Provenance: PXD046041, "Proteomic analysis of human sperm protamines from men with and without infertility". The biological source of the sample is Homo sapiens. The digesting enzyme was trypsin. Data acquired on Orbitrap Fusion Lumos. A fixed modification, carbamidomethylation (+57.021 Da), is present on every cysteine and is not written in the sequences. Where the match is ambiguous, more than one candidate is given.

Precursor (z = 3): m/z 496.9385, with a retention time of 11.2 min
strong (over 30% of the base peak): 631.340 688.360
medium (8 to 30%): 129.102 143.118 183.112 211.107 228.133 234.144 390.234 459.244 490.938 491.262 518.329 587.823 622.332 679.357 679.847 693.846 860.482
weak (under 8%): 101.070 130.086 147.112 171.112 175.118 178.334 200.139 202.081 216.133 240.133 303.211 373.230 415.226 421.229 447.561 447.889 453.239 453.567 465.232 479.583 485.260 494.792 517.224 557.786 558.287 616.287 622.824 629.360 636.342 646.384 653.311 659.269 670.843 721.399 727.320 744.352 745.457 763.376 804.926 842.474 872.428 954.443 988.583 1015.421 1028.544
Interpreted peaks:
101.070 Q immonium
129.102 y1-H2O
130.086 y1-NH3
147.112 y1
200.139 a2
202.081 NS internal
211.107 b2-NH3
216.133 y2-H2O
228.133 b2
234.144 y2
373.230 y7^2
390.234 y4
421.229 y12^3
459.244 y13^3
490.938 precursor-H2O^3
491.262 precursor-NH3^3
494.792 y9^2
518.329 y5
587.823 y11^2
622.332 y12-H2O^2
622.824 y12-NH3^2
629.360 y6-NH3
631.340 y12^2
646.384 y6
679.357 y13-H2O^2
679.847 y13-NH3^2
688.360 y13^2
727.320 b7-NH3
744.352 b7
745.457 y7
842.474 y8-H2O
860.482 y8
954.443 b9-NH3
988.583 y9
Best match: LNSGEKDVQKGVSK (99%)
Modified residues: none
Chemical formula: C62H109N19O23
Monoisotopic mass: 1487.7944 Da
Backbone bonds with an ion: 11 of 13
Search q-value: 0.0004
Order taken from the database: G4-E5, G11-V12